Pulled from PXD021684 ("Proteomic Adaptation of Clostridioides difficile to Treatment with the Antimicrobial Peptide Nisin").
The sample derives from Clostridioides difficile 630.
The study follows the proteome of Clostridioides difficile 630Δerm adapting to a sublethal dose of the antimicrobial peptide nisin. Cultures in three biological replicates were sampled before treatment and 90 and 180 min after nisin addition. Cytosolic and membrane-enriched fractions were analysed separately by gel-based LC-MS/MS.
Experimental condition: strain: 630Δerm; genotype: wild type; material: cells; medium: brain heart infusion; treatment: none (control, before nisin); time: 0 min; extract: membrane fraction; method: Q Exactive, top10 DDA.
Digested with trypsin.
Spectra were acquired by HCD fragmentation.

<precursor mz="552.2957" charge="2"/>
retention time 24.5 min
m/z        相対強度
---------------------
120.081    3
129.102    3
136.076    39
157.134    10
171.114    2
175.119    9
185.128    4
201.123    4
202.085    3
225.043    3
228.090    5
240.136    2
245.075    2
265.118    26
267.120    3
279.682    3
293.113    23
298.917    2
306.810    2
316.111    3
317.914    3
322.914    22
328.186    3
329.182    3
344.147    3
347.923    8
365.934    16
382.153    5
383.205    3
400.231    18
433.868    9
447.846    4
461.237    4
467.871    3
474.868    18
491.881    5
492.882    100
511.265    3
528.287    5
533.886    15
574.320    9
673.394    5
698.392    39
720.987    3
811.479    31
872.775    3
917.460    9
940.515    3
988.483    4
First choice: YEIGIQPQR - 99%
Mods: none; Chemical formula: C49H78N14O15; Calculated monoisotopic mass: 1102.5771 Da; Intensity explained: 39%; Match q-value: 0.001; Species: Clostridioides difficile; Precursor neutral mass: 1102.577 Da; Order not shown by the fragments: G4-I5, P7-Q8
Annotation: 175.119 y1 | 400.231 y3 | 528.287 y4 | 698.392 y6 | 811.479 y7 | 940.515 y8 | 293.113 b2 | 383.205 y3-NH3 | 511.265 y4-NH3 | 265.118 a2 | 136.076 immonium Y